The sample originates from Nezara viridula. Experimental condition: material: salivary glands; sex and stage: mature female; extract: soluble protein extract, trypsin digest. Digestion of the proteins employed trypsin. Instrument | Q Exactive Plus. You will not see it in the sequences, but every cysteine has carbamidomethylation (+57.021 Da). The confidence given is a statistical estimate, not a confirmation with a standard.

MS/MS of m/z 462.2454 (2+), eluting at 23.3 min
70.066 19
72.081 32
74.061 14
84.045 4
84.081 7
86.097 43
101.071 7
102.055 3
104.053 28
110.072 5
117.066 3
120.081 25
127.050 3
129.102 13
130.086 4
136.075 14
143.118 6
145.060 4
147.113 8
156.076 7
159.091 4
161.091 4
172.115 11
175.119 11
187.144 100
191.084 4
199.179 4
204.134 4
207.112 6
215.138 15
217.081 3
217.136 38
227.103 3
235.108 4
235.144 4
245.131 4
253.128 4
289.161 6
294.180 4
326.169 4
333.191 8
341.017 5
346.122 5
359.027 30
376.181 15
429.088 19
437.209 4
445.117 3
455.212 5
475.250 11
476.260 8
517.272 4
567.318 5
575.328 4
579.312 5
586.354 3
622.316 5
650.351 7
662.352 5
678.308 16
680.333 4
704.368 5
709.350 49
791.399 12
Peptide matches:
1. TISFVGGDK [firm]
Modified residues: none
Intensity explained: 49%
Source protein: Probable methylmalonate-semialdehyde/malonate-semialdehyde dehydrogenase [acylating], mitochondrial (NEZAVI_LOCUS867, A0A9P0H1Z5)
Residues: 246-254
Residues whose order the peaks leave open: T1-I2
Explained peaks: y1 (147.11); y4 (376.18); y5 (475.25); y6 (622.32); y7 (709.35); b2 (215.14); b7 (662.35); y1-H2O (129.10); y1-NH3 (130.09); a1 (74.06); a2 (187.14); internal-SF-CO (207.11); internal-SF (235.11); imm V (72.08); imm K-NH3 (84.08); imm L/I (86.10); imm F (120.08)